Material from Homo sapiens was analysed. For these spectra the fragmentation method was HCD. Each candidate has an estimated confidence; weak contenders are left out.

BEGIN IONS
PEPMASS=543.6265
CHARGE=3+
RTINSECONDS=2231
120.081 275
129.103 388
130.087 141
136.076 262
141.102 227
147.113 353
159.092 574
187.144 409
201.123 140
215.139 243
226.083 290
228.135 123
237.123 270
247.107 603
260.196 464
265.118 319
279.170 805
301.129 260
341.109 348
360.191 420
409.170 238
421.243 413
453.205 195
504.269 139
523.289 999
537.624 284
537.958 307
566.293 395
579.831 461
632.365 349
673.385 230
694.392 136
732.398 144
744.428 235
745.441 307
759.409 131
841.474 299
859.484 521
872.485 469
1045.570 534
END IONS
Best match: QNDLIWNIKDELK 99%
Formula: C73H117N19O23 | Theoretical neutral mass: 1627.8570 Da | Precursor error: +0.4 ppm | Matched intensity: 59% | Stretches of unproven order: Q1-L4, D10-E11
Peak annotations: y1-H2O at 129.10, y1-NH3 at 130.09, y1 at 147.11, imm W at 159.09, b2-NH3 at 226.08, int. NI at 228.14, y2 at 260.20, int. WN at 301.13, b3-NH3 at 341.11, y7-H2O++ at 421.24, b4-H2O at 453.21, y4 at 504.27, y8++ at 523.29, p-H2O+++ at 537.62, p-NH3+++ at 537.96, b5-H2O at 566.29, y9++ at 579.83, y5 at 632.37, y6 at 745.44, y7-H2O at 841.47, y7 at 859.48, y8 at 1045.57